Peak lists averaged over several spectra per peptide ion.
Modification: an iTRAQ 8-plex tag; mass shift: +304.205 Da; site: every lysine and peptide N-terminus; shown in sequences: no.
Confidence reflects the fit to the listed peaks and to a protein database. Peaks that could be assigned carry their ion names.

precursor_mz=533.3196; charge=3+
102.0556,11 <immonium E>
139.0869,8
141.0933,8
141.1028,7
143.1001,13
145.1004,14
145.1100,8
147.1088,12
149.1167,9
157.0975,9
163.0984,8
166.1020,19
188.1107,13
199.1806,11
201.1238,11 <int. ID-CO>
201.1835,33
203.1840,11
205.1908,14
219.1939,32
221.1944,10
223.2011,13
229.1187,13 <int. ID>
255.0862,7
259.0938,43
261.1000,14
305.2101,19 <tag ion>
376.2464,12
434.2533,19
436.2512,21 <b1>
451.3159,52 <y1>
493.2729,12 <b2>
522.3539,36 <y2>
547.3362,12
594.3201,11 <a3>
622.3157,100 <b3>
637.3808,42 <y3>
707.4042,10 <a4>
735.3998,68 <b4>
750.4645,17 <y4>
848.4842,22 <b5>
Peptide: MGEIIIDAK [confident, 99%]
PTMs: only the fixed ones
Monoisotopic mass: 1596.9370 Da
Share of listed intensity explained: 55%
Cleavages seen: 8 of 8
Residues whose order the peaks leave open: none

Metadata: Sample origin: Escherichia coli. Fragmentation used: HCD.